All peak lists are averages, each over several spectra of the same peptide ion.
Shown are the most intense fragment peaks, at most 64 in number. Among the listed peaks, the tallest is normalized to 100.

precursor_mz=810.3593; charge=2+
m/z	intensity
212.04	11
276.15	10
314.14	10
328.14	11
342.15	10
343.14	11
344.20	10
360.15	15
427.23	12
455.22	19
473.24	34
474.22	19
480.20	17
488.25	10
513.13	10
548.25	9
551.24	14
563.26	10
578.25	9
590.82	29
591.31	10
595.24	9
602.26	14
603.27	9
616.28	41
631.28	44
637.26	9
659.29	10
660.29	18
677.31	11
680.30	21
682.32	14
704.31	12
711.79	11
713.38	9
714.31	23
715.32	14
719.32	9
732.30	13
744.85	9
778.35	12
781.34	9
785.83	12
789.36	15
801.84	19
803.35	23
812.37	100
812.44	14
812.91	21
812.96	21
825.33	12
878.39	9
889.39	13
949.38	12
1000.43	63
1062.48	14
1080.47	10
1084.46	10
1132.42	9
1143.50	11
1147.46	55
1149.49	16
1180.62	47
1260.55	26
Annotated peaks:
y4+: 480.20
y5+ +A: 551.24
y6+ +Y: 714.31
y9+ +GTQ: 1000.43
y10+ +M[+15.9949]: 1147.46
y11+ +I: 1260.55
y12++ +V: 680.30
b3+ +EMV: 360.15
b4+ +I: 473.24
b6+ +M[+15.9949]G: 677.31
b7+ +T: 778.35
y7-NH3+: 825.33
b3-H2O+: 342.15
b4-H2O+: 455.22
b5-H2O+: 602.26
b6-H2O+: 659.29
b8-NH3+: 889.39
precursor-NH3++: 801.84
internal MVI: 344.20
b5-H2O+ M+1: 603.27
y6+ M+1: 715.32
Leading candidate: EMVIM[+15.9949]GTQYAGEM[+15.9949]K
Reliability: very strong
Molecular formula: C67H110N16O24S3; From protein: Phosphoenolpyruvate carboxykinase (ATP) (Q9SLZ0); Position in protein: 315-328

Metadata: Sample from Zea mays. Fragmentation technique: CID.